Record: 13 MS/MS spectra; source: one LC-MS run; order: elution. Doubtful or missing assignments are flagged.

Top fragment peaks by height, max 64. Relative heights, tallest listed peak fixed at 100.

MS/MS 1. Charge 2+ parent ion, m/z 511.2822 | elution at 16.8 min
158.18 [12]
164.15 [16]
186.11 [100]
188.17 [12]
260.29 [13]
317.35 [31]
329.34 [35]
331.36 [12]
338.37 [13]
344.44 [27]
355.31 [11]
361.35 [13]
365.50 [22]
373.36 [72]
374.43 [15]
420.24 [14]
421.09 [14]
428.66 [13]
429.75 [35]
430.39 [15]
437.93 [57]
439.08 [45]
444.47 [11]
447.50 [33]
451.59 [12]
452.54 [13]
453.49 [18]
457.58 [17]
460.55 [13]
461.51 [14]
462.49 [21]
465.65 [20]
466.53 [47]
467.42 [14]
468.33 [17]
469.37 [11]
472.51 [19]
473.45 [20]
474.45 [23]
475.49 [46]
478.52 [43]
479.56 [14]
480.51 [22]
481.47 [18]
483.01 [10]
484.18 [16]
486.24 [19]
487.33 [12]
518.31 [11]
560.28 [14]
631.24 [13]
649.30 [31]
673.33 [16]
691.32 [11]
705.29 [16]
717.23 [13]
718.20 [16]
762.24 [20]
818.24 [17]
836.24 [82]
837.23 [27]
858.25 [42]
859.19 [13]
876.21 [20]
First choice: unknown

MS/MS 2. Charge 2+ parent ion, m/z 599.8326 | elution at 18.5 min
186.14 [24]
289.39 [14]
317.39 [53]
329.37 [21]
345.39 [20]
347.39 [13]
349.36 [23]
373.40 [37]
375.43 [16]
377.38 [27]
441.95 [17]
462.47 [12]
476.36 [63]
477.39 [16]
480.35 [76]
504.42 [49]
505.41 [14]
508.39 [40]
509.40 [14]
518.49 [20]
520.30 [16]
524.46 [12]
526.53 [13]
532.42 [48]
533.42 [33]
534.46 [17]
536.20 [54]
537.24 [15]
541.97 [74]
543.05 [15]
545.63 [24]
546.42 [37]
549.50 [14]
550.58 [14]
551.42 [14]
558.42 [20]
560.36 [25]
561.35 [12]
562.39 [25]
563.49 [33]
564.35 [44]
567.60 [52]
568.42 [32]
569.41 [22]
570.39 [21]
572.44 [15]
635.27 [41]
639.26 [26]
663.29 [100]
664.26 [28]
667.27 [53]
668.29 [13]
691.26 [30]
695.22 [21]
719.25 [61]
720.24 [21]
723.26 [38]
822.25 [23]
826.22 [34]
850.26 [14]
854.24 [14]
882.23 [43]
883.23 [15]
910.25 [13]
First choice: not identified

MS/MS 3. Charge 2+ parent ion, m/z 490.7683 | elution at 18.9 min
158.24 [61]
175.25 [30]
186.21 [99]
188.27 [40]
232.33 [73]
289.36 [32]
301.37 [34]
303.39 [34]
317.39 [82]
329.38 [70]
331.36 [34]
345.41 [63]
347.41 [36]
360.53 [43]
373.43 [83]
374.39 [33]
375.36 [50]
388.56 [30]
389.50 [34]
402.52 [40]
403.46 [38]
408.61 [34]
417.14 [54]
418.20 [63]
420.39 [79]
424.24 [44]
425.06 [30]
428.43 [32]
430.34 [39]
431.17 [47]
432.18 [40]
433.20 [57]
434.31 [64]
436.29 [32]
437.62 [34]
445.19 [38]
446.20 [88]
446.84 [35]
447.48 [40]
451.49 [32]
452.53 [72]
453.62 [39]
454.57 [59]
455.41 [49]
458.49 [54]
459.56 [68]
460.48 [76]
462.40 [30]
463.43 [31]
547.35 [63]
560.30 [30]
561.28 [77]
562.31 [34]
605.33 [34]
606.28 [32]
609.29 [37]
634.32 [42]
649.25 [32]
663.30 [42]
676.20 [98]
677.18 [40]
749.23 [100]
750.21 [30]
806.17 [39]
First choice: unassigned

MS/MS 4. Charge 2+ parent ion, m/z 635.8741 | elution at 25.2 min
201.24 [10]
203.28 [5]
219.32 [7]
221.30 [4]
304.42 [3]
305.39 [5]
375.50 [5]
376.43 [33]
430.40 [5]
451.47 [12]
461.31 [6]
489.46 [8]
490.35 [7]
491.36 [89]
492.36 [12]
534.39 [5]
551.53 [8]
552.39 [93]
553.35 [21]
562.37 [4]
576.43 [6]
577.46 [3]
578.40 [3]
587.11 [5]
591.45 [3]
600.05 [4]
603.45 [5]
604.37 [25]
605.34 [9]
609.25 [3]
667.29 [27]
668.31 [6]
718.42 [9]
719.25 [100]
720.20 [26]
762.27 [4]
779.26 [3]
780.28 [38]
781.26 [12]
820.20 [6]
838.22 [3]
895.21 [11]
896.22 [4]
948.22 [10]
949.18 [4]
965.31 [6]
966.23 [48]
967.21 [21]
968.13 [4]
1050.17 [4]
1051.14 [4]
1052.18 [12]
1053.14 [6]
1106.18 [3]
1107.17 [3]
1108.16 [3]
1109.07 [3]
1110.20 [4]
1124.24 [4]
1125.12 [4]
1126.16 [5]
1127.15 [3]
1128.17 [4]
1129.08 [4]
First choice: [iTRAQ8plex]-HLILDAER
Assignment confidence: 0.30
Ion assignments: no ion series assigned

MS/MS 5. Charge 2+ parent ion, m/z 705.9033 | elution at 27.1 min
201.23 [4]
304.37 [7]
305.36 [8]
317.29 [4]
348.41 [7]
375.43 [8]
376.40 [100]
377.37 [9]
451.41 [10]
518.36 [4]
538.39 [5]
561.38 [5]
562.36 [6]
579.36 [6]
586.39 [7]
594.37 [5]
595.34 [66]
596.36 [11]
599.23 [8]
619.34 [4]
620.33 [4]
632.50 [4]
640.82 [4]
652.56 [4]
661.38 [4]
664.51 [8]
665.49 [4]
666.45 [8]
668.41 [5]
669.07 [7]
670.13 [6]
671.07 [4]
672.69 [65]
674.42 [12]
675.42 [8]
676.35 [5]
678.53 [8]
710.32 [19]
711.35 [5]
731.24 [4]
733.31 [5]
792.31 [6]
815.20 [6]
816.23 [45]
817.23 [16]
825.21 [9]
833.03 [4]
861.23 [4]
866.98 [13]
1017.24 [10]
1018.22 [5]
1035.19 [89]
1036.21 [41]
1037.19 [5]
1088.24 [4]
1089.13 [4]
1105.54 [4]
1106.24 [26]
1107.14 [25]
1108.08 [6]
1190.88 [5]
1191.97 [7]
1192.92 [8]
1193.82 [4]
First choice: no confident match

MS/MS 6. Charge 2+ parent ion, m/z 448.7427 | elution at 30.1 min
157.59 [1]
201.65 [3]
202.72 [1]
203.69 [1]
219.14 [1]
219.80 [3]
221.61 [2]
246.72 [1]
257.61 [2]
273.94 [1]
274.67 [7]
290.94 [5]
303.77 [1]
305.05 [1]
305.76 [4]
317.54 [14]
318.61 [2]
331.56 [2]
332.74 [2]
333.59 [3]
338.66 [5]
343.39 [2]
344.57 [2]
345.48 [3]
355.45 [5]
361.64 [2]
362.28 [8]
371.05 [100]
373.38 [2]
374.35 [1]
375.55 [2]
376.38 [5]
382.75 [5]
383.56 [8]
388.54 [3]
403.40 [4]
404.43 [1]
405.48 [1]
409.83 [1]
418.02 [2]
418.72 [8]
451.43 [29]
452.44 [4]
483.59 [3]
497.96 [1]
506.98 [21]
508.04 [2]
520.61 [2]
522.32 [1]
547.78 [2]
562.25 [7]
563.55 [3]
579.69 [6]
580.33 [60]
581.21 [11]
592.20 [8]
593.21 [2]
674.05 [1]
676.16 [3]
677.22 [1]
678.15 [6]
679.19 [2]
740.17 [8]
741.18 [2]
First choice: unknown

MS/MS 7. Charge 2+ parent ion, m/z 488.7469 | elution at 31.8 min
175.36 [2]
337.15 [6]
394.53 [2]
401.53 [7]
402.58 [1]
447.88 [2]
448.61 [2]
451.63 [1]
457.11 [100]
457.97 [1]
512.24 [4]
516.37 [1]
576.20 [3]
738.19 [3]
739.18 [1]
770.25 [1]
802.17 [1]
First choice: [Acetyl]-M[Oxidation]DRDLLR
Assignment confidence: 0.90
Molecular formula: C39H69N13O14S | Error: -1.6 ppm | Intensity explained: 13% | Bond coverage: 2 of 6 | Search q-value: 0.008
Ion assignments:
175.36 [2] <unassigned>
337.15 [6] <y5 2+>
394.53 [2] <unassigned>
401.53 [7] <y3>
402.58 [1] <y3 13C>
447.88 [2] <unassigned>
448.61 [2] <unassigned>
451.63 [1] <unassigned>
457.11 [100] <unassigned>
457.97 [1] <unassigned>
512.24 [4] <unassigned>
516.37 [1] <unassigned>
576.20 [3] <b4>
738.19 [3] <unassigned>
739.18 [1] <unassigned>
770.25 [1] <unassigned>
802.17 [1] <unassigned>

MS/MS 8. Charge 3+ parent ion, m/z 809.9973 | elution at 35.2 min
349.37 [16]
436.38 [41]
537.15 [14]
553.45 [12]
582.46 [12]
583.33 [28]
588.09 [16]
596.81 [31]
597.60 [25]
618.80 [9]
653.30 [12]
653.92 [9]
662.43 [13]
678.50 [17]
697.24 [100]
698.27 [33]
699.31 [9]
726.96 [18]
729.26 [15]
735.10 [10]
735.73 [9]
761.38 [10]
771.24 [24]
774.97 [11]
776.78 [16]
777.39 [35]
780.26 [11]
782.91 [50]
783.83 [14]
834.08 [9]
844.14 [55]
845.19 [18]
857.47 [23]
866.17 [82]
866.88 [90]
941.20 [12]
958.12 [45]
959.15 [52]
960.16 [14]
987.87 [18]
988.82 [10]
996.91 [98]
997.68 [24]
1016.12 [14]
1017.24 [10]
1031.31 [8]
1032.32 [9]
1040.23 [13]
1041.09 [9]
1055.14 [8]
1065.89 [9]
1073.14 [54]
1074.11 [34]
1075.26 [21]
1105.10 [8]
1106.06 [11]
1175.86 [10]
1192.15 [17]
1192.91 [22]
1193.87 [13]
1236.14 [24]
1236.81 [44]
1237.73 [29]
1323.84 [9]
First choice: not identified

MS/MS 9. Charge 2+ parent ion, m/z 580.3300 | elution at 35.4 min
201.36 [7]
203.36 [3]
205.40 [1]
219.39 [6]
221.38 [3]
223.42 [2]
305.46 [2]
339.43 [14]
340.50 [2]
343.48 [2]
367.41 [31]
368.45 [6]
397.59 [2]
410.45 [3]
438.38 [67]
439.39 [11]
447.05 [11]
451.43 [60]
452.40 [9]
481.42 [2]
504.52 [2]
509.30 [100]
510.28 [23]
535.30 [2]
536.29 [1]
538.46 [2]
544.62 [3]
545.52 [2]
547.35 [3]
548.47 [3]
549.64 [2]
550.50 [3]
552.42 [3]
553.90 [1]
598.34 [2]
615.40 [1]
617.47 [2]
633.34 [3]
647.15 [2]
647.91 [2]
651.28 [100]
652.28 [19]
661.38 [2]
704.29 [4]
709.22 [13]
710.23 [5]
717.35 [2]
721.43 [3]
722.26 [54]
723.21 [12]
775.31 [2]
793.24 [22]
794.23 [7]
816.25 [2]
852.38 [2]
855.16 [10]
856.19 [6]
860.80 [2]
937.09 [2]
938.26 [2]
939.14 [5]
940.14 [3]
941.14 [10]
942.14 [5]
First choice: unknown

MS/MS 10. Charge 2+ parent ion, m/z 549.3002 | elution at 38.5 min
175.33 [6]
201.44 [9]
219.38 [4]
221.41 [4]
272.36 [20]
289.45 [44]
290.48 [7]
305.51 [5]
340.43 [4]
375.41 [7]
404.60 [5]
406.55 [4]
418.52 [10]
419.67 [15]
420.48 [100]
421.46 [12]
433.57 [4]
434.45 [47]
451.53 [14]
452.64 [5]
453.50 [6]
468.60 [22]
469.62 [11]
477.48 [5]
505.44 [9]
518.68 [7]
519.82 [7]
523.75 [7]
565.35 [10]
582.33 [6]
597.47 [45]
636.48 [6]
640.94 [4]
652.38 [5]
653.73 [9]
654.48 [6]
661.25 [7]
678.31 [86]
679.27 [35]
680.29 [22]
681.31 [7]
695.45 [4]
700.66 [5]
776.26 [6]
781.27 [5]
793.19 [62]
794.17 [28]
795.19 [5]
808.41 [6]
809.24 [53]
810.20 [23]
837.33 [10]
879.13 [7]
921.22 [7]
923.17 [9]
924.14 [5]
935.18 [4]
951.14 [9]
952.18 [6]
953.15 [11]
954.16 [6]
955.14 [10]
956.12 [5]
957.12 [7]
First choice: unknown

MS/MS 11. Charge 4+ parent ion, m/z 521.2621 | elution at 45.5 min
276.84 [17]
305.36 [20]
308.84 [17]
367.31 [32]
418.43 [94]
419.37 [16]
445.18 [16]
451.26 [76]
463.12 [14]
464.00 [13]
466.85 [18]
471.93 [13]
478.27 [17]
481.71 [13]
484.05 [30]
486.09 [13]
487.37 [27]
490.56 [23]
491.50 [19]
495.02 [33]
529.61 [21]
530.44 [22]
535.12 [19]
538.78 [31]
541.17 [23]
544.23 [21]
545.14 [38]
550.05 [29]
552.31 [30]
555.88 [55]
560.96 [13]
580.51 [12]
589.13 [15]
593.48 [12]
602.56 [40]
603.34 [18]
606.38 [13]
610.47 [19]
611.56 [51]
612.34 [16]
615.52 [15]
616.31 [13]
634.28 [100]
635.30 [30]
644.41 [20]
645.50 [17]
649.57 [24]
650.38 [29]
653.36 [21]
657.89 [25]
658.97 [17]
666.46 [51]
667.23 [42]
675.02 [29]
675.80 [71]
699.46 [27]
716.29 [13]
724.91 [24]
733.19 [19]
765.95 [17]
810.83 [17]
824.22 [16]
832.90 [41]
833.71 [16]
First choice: unassigned

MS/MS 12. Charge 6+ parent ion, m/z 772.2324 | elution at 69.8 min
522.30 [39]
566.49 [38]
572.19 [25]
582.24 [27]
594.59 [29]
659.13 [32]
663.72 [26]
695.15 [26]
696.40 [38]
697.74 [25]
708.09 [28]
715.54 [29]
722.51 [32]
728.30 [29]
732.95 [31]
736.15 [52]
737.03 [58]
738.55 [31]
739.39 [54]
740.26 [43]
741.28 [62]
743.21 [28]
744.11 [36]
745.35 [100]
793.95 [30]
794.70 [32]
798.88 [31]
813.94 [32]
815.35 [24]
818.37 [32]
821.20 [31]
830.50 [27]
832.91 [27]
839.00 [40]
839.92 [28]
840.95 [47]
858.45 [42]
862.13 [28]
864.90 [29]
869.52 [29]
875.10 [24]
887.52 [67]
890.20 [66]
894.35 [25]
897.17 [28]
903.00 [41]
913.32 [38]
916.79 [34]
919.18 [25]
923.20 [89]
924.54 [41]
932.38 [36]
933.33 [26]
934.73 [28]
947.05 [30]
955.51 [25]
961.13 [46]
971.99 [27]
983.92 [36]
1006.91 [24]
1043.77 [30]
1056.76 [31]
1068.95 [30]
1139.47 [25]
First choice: none found

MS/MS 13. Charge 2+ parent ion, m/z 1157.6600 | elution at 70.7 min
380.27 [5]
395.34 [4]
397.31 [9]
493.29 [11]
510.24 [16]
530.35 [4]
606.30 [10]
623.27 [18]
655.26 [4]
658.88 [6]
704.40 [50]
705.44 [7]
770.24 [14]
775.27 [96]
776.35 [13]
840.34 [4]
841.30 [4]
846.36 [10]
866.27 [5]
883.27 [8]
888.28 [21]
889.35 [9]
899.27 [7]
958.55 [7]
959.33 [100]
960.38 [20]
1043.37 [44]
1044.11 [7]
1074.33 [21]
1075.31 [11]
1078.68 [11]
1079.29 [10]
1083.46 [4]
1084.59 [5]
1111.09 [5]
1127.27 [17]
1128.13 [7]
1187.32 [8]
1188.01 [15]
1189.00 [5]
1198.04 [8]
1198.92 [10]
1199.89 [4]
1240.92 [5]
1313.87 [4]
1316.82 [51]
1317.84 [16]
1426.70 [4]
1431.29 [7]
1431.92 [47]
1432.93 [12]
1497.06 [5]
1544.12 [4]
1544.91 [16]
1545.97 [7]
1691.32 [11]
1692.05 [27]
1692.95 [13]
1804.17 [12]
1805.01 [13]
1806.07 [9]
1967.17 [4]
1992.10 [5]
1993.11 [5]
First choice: none found

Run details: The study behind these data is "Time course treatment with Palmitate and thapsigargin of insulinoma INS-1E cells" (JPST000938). Species of origin: Rattus rattus. Sample conditions: material: INS-1E insulinoma cells; strain: INS-1E. Cleaved with trypsin. Spectra were acquired by CID fragmentation; the instrument was LTQ Orbitrap Velos. Expect fragment mass errors of up to 0.5 m/z.